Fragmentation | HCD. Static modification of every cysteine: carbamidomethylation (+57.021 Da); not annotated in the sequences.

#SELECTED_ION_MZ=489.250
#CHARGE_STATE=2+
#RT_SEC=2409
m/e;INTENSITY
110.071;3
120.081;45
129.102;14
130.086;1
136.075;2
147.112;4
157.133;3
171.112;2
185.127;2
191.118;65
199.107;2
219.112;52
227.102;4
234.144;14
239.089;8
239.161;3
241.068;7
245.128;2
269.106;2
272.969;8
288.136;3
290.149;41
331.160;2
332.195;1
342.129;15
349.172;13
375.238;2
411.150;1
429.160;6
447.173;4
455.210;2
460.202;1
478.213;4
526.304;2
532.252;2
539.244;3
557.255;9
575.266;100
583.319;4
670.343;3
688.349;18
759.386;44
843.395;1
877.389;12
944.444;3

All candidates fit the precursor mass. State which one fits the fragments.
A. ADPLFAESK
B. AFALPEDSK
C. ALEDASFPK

B.

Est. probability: 99%
Assigned peaks: 120.08 is F immonium, 129.10 is y1-H2O, 130.09 is y1-NH3, 147.11 is y1, 157.13 is internal AL-CO, 185.13 is internal AL, 191.12 is a2, 199.11 is internal PE-CO, 219.11 is b2, 227.10 is internal PE, 234.14 is y2, 288.14 is y5++, 290.15 is b3, 331.16 is y3-H2O, 332.20 is internal FAL, 342.13 is internal PED, 349.17 is y3, 429.16 is internal PEDS, 455.21 is internal LPED, 460.20 is y4-H2O, 478.21 is y4, 557.26 is y5-H2O, 575.27 is y5, 670.34 is y6-H2O, 688.35 is y6, 759.39 is y7